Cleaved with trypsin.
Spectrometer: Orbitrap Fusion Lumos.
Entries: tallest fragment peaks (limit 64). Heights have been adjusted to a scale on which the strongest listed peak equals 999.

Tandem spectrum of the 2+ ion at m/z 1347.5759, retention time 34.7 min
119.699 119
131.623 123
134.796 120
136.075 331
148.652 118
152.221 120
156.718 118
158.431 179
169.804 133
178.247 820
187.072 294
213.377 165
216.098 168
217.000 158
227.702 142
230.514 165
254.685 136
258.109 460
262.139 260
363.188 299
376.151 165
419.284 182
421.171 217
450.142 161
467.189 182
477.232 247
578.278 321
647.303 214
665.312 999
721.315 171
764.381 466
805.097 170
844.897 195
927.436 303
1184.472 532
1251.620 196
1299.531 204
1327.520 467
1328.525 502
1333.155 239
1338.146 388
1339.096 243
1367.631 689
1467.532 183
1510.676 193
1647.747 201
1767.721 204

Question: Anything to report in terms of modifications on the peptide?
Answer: Yes. Modification(s): methylation on E11.

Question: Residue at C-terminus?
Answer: Lysine [K].

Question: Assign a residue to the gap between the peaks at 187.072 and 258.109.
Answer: The two peaks differ by 71.037; this matches alanine (A), residue mass 71.037.

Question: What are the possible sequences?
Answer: GEAYYNYGEHE[Methyl]PDEVYVSTNTDK [good, 90%]

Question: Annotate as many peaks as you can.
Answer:
262.139	y2
363.188	y3
477.232	y4
578.278	y5
665.312	y6
764.381	y7
927.436	y8
1367.631	y12
1510.676	y13
1647.747	y14
187.072	b2
258.109	b3
421.171	b4
1184.472	b10
1327.520	b11
1767.721	b15
647.303	y6-H2O
1299.531	a11
216.098	internal TN
467.189	internal GEHE[Methyl]
136.075	imm. Y
1328.525	b11+i